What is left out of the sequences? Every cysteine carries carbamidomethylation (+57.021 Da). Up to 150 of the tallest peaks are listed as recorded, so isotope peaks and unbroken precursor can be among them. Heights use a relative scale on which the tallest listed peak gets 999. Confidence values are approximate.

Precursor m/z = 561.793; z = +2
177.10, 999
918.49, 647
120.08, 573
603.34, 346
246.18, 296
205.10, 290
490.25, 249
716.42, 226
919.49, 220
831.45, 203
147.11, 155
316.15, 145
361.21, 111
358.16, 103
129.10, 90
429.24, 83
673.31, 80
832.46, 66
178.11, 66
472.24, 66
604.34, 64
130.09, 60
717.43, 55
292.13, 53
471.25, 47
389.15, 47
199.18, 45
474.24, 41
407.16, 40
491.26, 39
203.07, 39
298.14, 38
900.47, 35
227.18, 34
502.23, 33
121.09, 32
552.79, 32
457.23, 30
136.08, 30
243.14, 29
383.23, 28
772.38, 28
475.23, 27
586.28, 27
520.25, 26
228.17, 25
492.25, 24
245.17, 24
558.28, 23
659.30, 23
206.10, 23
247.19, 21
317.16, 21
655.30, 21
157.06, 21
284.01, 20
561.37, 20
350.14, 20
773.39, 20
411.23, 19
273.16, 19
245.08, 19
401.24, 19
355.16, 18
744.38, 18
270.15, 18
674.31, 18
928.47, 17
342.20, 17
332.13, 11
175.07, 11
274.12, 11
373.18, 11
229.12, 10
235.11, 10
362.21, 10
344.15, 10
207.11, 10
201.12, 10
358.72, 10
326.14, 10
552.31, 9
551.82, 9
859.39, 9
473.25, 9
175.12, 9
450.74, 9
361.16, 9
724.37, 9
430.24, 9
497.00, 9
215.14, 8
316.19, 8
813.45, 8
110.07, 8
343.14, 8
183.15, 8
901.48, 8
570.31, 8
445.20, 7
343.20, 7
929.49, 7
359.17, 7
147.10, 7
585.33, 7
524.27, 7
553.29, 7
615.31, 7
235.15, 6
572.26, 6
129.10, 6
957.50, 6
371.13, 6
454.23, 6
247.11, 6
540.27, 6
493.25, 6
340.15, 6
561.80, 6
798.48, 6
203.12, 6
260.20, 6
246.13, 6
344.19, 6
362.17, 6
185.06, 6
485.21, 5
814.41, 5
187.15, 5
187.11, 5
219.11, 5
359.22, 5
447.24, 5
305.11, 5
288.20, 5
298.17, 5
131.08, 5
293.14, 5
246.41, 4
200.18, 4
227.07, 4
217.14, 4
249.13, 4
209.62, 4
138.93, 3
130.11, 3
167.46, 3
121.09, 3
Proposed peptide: GFSDLIEDVK
Confidence in the match: confident, 99%
Other contenders: none close
Mods: none
Protein: N-chimaerin (CHN1, P15882)
Protein positions: 307-316
Organism: Homo sapiens
Fragment ions:
ion	m/z
a2	177.10
y8	918.49
imm F	120.08
y5	603.34
y2	246.18
b2	205.10
y4	490.25
y6	716.42
y8 isotope	919.49
y7	831.45
y1	147.11
internal SDL	316.15
y3	361.21
internal IED	358.16
y1-H2O	129.10
internal SDLI	429.24
y7 isotope	832.46
a2 isotope	178.11
y4-H2O	472.24
y5 isotope	604.34
y1-NH3	130.09
y6 isotope	717.43
b3	292.13
internal DLIE	471.25
b4-H2O	389.15
internal LI-CO	199.18
b4	407.16
y4 isotope	491.26
internal SD	203.07
internal SDL-H2O	298.14
y8-H2O	900.47
internal LI	227.18
b5-H2O	502.23
imm F isotope	121.09
parent-H2O²⁺	552.79
internal IE	243.14
b5	520.25
y2-H2O	228.17
a5	492.25
b2 isotope	206.10
y2 isotope	247.19
internal SDL isotope	317.16
internal FSD	350.14
internal ED	245.08
internal DLI	342.20
internal FSD-H2O	332.13
internal SD-CO	175.07
b3-H2O	274.12
internal DL	229.12
internal FS	235.11
y3 isotope	362.21
internal EDV	344.15
internal FS-CO	207.11
internal DL-CO	201.12
y6²⁺	358.72
internal EDV-H2O	326.14
b8-H2O	859.39
y4-H2O isotope	473.25
y8-H2O²⁺	450.74
internal SDLI isotope	430.24
internal IE-CO	215.14
y7-H2O	813.45
y8-H2O isotope	901.48
y3-H2O	343.20
internal IED isotope	359.17
y5-H2O	585.33
parent-H2O²⁺ isotope	553.29
b6-H2O	615.31
a5 isotope	493.25
internal IED-H2O	340.15
y3-NH3	344.19
internal SD-H2O	185.06
y6²⁺ isotope	359.22
b3 isotope	293.14
internal LI-CO isotope	200.18
internal ED-H2O	227.07
y1-H2O isotope	130.11

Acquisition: Sample species: Homo sapiens. Fragment ions were generated by HCD.